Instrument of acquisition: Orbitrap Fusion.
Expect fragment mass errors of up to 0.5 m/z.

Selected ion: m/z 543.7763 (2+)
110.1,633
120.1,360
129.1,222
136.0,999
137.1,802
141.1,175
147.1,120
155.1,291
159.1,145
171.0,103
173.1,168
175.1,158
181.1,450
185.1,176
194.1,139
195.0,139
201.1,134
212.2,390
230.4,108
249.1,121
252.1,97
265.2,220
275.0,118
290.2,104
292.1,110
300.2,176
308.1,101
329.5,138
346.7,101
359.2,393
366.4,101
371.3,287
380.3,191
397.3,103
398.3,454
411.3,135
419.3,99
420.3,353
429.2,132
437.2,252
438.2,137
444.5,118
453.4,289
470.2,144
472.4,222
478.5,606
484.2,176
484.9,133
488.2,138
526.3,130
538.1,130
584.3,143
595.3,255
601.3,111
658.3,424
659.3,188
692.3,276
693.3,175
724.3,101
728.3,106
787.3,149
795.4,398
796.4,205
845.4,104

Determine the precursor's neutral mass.
Applying (m/z − 1.00728) × 2 yields 1085.538 Da.

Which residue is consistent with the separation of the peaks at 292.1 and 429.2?
Measured gap 137.1 versus residue mass 137.1: a match to histidine (H).

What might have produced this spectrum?
YQHGLEFGK(+8) [0.99]

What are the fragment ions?
110.1 (H immonium), 398.3 (y7++), 658.3 (y6+), 795.4 (y7+), 359.2 (y3+), 212.2 (y2+), 120.1 (F immonium), 155.1 (y1+), 796.4 (y7+ isotope), 659.3 (y6+ isotope), 470.2 (y4-H2O+), 584.3 (y5-NH3+), 488.2 (y4+), 411.3 (b3-H2O+), 429.2 (b3+), 275.0 (b2-NH3+), 601.3 (y5+), 292.1 (b2+), 728.3 (b6+)